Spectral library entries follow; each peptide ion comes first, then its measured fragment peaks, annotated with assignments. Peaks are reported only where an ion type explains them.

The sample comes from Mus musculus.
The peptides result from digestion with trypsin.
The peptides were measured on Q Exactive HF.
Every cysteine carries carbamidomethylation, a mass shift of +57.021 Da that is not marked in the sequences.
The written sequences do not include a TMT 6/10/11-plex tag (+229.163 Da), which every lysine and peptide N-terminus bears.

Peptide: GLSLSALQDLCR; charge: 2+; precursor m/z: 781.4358
101.07	10	imm Q
112.09	12	imm R-NH3
133.04	19	imm C(cam)
158.09	16	y1-NH3
175.12	65	y1
201.12	8	int LS
230.17	81	intact tag
242.15	7	int LQ
244.09	14	int QD
259.20	20	a1
272.16	6	int LSA
274.12	8	int LC
287.19	49	b1
318.12	36	y2-NH3
335.15	13	y2
357.18	20	int LQD
372.28	36	a2
400.28	28	b2
431.21	10	y3-NH3
448.23	100	y3
459.31	16	a3
469.30	8	b3-H2O
487.31	52	b3
546.23	9	y4-NH3
563.26	12	y4
572.40	16	a4
600.39	31	b4
659.43	7	a5
669.42	21	b5-H2O
687.43	56	b5
691.32	8	y5
730.47	11	a6
740.45	14	b6-H2O
758.46	75	b6
772.43	6	parent-H2O 2+
804.40	6	y6
871.55	27	b7
875.45	10	y7
962.48	20	y8
999.60	7	b8
1075.55	11	y9
1114.63	41	b9
1162.59	20	y10
Match confidence: 99%

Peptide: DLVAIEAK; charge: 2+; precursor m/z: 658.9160
157.13	2	int AI-CO
185.13	2	int AI
230.17	74	intact tag
284.20	5	int LVA
345.20	100	b1
359.25	2	y1-NH3
376.28	31	y1
430.29	30	a2
447.31	42	y2
458.28	72	b2
529.36	17	a3
557.35	72	b3
576.36	34	y3
600.39	5	a4
628.39	73	b4
649.91	2	parent-H2O 2+
689.44	17	y4
713.48	7	a5
741.47	24	b5
760.48	38	y5
842.52	2	y6-NH3
859.55	14	y6
870.52	24	b6
941.55	7	b7
972.63	11	y7
Match confidence: 99%

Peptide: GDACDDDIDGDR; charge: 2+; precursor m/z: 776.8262
112.09	10	imm R-NH3
158.09	20	y1-NH3
173.06	5	int DG
175.12	83	y1
230.17	25	intact tag
231.06	2	int DD
259.20	4	a1
273.12	6	y2-NH3
287.19	8	b1
288.08	4	int DGD
290.15	2	y2
329.16	2	y3-H2O
330.14	11	y3-NH3
347.17	100	y3
391.09	2	int CDD
402.22	44	b2
445.17	7	y4-NH3
445.26	4	a3
462.19	5	y4
473.26	11	b3
506.12	5	int CDDD
575.28	28	y5
605.29	6	a4
633.29	8	b4
690.31	20	y6
748.32	19	b5
805.33	11	y7
845.33	1	b6-H2O
863.34	18	b6
960.36	3	b7-H2O
978.37	42	b7
1151.43	10	y10
1206.48	9	b9
Match confidence: 99%